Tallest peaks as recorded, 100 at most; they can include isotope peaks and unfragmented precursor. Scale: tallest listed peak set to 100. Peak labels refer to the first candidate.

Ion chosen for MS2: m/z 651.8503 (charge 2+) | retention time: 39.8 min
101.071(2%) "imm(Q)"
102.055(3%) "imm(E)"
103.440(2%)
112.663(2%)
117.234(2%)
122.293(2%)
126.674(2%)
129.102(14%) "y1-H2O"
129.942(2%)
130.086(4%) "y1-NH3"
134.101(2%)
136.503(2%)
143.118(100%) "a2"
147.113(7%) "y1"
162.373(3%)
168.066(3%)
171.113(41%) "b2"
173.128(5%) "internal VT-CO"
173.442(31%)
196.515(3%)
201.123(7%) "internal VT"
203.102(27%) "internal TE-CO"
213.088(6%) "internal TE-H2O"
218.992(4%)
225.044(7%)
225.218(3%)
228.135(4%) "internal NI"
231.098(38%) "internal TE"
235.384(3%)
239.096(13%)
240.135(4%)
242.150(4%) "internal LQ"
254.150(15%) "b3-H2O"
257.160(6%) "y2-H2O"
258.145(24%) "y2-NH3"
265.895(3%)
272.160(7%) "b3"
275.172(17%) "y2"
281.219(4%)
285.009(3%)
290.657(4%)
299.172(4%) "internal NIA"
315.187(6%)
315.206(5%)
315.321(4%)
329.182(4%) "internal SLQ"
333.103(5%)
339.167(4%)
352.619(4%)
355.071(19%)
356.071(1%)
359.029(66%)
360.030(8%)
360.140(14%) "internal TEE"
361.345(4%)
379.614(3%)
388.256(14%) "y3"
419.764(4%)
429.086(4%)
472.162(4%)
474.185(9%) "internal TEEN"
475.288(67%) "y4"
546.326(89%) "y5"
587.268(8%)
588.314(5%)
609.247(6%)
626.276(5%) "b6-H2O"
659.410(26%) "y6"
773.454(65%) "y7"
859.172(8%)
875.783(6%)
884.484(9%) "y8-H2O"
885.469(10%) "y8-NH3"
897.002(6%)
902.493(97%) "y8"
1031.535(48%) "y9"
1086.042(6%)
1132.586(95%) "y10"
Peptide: AVTEENIASLQK (confident, 99%)
Modified residues: none | Elemental formula: C55H95N15O21 | Monoisotopic mass: 1301.6827 Da | Mass error: +2.6 ppm | Backbone bonds with an ion: 10 of 11 | Organism: Homo sapiens | Order taken from the database: A1-V2

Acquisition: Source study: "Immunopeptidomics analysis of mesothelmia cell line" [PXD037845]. Material from Homo sapiens was analysed. The peptides under study were measured in the absence of a protease digestion step. For these measurements the instrument was Orbitrap Fusion.